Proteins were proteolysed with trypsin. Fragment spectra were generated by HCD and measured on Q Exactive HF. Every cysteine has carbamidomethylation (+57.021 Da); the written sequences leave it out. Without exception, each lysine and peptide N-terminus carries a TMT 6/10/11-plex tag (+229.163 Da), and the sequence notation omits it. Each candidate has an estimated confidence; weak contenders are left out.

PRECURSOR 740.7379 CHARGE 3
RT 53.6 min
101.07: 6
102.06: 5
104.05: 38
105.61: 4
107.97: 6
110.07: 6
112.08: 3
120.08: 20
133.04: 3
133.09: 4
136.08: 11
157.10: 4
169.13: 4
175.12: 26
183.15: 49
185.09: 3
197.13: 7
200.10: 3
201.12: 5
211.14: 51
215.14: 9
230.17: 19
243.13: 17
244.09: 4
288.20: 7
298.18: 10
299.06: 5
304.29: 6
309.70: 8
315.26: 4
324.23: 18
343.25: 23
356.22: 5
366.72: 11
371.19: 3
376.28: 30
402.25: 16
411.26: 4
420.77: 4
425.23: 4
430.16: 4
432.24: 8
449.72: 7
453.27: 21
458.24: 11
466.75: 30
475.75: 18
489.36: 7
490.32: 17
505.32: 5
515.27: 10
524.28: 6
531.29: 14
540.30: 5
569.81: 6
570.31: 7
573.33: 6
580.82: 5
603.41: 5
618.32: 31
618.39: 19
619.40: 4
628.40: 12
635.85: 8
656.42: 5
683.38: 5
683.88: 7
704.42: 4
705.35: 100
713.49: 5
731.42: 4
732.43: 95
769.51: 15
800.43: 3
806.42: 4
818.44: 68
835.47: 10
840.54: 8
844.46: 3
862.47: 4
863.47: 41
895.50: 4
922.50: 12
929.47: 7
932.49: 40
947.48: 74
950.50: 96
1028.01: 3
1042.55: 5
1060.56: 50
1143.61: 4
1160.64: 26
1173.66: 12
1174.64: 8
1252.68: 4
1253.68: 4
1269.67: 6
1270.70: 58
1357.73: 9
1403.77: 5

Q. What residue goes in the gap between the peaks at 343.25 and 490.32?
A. Difference 147.07, in line with phenylalanine (F) (residue mass 147.07).

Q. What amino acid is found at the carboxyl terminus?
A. Arginine, i.e. R.

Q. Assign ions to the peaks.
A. 705.35: y6; 950.50: b6; 732.43: b4; 947.48: y8; 818.44: y7; 1270.70: y11; 211.14: internal PL; 1060.56: y9; 183.15: internal PL-CO; 863.47: b5; 932.49: b6-H2O; 104.05: M immonium; 618.32: y5; 1160.64: b8; 175.12: y1; 343.25: b1; 453.27: internal PLLE; 120.08: F immonium; 230.17: cleaved tag; 324.23: internal PLL; 243.13: internal LE; 490.32: b2; 402.25: y3; 531.29: y4; 922.50: a6; 1173.66: y10; 835.47: a5; 298.18: internal SPL; 1357.73: y12; 215.14: internal LE-CO; 635.85: y11++; 929.47: y8-H2O; 288.20: y2; 101.07: Q immonium; 1042.55: y9-H2O; 201.12: internal LS; 356.22: internal LLE; 102.06: E immonium; 411.26: internal SPLL; 244.09: internal EN; 1253.68: y11-NH3; 1143.61: b8-NH3; 315.26: a1; 157.10: internal SP-CO; 1252.68: y11-H2O; 800.43: y7-H2O; 185.09: internal SP

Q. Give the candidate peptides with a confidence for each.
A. IFQNMSPLLELSSENLR - secure